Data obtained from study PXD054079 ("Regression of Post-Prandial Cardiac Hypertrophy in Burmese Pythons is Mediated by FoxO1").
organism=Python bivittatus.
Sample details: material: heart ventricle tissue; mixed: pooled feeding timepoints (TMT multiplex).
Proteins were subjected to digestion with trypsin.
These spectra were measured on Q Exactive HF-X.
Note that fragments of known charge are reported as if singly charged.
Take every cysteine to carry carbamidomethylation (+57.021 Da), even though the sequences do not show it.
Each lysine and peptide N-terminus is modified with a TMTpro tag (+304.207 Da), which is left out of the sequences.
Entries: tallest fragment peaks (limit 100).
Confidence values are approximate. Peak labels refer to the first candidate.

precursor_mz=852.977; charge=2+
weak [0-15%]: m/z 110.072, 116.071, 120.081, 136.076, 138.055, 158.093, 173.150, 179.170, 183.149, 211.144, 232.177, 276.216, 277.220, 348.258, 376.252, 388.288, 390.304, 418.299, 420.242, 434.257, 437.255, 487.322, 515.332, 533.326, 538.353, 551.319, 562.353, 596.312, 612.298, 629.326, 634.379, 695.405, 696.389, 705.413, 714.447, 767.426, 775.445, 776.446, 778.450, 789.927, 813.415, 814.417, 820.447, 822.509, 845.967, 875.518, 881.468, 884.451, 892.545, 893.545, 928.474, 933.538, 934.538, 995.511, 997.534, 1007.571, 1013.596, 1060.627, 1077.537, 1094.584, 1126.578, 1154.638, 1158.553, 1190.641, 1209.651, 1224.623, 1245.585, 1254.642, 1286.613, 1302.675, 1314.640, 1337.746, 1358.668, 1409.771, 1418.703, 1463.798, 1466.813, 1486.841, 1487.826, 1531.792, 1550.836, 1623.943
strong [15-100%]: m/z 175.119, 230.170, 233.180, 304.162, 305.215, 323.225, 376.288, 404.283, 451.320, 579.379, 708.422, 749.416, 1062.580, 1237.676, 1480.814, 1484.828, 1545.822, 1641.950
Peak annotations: imm F = 120.08 | cleaved tag = 305.22 | a(1) = 376.29 | b(1) = 404.28 | y(1) = 451.32 | b(2)-CH4SO = 487.32 | b(2) = 551.32 | y(2)-NH3 = 562.35 | y(2) = 579.38 | y(3) = 708.42 | b(4)-CH4SO = 749.42 | b(4) = 813.42 | y(5)-NH3 = 875.52 | b(5) = 884.45 | y(5) = 892.55 | y(5) 13C = 893.55 | b(6)-CH4SO = 933.54 | b(6) = 997.53 | y(6) = 1007.57 | b(7)-CH4SO = 1062.58 | b(7) = 1126.58 | y(7) = 1154.64 | b(8)-CH4SO = 1190.64 | y(8)-CH4SO = 1237.68 | b(8) = 1254.64
Leading candidate: VM(ox)FDALEQK
Probability: 99%
Could also be: nothing close
Elemental formula: C64[13C]14H127N13[15N]4O22S
Monoisotopic mass: 1703.9413 Da
Taxon: Python bivittatus
Precursor neutral mass: 1703.939 Da
Order taken from the database: none